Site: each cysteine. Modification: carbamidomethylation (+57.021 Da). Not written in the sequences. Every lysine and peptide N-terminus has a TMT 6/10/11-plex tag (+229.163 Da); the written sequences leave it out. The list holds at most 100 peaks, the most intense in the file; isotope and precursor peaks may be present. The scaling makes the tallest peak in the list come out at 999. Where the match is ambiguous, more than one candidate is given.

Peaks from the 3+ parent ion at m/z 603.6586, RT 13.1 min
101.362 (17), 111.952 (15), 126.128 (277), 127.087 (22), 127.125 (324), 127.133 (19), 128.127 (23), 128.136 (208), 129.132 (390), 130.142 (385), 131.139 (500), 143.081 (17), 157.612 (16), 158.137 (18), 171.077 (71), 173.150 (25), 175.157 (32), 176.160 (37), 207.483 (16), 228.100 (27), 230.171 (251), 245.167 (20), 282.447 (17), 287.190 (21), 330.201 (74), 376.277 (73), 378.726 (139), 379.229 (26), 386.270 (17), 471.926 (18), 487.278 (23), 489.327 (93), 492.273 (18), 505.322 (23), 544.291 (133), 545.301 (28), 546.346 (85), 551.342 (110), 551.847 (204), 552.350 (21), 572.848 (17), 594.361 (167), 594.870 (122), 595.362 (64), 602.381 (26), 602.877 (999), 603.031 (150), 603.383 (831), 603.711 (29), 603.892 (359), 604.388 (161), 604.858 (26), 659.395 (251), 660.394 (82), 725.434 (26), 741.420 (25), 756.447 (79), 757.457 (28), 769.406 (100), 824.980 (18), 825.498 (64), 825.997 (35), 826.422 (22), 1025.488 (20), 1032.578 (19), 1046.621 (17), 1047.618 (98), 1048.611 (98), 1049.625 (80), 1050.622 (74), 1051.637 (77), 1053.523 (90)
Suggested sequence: GP[+15.9949]SGPQGP[+15.9949]GGPP[+15.9949]GP[+15.9949]K
Est. probability: 0.70
Next best: something unlisted, probability 0.30
Peaks accounted for: reporter ion (131.139) | reporter ion (129.132) | reporter ion (130.142) | reporter ion (127.125) | reporter ion (126.128) | tag ion (230.171) | y(4)+ (659.395) | reporter ion (128.136) | y(5)++ (378.726) | b(4)+ (544.291) | b(6)+ (769.406) | y(2)+ (489.327) | b(10)+ (1053.523) | y(3)+ (546.346) | y(4)+ isotope (660.394) | y(5)+ (756.447) | y(4)++ (330.201) | y(1)+ (376.277) | int. GP[+15.9949] (171.077) | y(5)+ isotope (757.457) | int. GP[+15.9949]G (228.100) | y(5)++ isotope (379.229) | reporter ion (128.127) | b(3)+ (487.278) | b(7)+ (826.422) | b(1)+ (287.190) | y(2)++ (245.167) | reporter ion (127.133) | y(8)++ (492.273) | int. GP[+15.9949]-CO (143.081)

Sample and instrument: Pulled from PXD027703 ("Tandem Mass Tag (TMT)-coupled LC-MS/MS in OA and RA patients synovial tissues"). Organism(s): Homo sapiens. The sample: run type: fraction series; material: synovial tissue; mixed groups: rheumatoid arthritis pools and osteoarthritis pools; extract: high pH reversed-phase peptide fraction. enzyme=trypsin. Fragmentation was carried out by HCD, with Q Exactive as the instrument.